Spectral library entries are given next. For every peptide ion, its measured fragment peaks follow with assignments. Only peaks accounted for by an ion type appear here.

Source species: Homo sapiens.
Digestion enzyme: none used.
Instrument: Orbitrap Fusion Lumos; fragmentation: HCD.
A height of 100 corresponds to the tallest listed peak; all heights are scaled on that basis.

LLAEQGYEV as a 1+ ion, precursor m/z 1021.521
136.076	53	imm Y
199.180	45	a2
227.175	100	b2
229.118	27	y2-H2O
247.129	13	y2
297.119	29	internal-EQG-H2O
298.213	69	b3
311.135	13	internal-AEQ-H2O
314.171	27	internal-LAE
315.130	21	internal-EQG
329.145	60	internal-AEQ
332.124	33	internal-GYE-H2O
349.150	48	internal-QGY
350.135	21	internal-GYE
386.168	24	internal-AEQG
399.260	18	a4
427.255	39	b4
442.228	20	internal-LAEQ
478.193	24	internal-EQGY
555.313	19	b5
577.262	29	y5-H2O
594.324	13	b6-H2O
612.331	12	b6
Posterior probability: 99%